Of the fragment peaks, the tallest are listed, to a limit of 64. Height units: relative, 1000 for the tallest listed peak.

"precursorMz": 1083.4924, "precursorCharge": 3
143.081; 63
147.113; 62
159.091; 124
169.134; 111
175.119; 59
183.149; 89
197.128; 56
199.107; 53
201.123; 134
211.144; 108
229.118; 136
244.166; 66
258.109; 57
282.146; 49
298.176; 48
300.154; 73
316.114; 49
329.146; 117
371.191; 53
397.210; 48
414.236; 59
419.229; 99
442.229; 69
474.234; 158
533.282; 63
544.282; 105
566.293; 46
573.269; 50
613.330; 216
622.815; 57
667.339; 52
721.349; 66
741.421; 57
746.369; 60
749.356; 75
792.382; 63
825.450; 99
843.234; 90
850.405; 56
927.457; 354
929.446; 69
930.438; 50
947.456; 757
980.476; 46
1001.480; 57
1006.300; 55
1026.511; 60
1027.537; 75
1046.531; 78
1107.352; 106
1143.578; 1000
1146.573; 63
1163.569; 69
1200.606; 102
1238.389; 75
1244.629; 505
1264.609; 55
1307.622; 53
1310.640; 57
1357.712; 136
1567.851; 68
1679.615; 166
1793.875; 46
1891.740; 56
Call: AAADLMTYCDAHACEDPLITPVPTSENPFR
Posterior probability: 90%
Alternatives: none
Modified residues: none | Elemental formula: C140H214N36O47S3 | Mass error: -2.2 ppm | Matched intensity: 61% | Order not fixed by the main ion series: A3-D4, T7-D16, P17-L18, S25-E26, N27-F29
Peak assignments: {"143.081": "b2", "169.134": "int(PV-28)", "175.119": "y1", "183.149": "int(PL-28)", "197.128": "int(PV)", "199.107": "int(TP)", "201.123": "int(DL-28)", "211.144": "int(PL)", "229.118": "int(DL)", "258.109": "int(AAD)", "298.176": "int(TPV)", "300.154": "int(ADL)", "329.146": "b4", "371.191": "int(AADL)", "414.236": "a5", "442.229": "b5", "474.234": "y8(2+)", "533.282": "y4", "573.269": "b6", "622.815": "y11(2+)", "749.356": "y6", "850.405": "y7", "929.446": "y8-18", "930.438": "y8-17", "947.456": "y8", "1046.531": "y9", "1143.578": "y10", "1244.629": "y11", "1357.712": "y12", "1567.851": "y14"}

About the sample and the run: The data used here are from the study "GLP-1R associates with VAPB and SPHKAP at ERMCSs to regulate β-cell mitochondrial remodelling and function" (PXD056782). Taxon: Rattus norvegicus. The study asks how the activated GLP-1 receptor in pancreatic beta cells links to mitochondrial remodelling. Anti-FLAG co-immunoprecipitates from rat INS-1 832/3 cells stably expressing SNAP/FLAG-tagged human GLP-1R were analysed by label-free LC-MS/MS to define receptor interactors under vehicle versus brief agonist stimulation. Sample details: material: beta cell line (insulinoma cells); extract: anti-FLAG co-immunoprecipitate, on-bead tryptic digest. For digestion, trypsin was used. The instrument in this experiment was Q Exactive; ions were fragmented by HCD.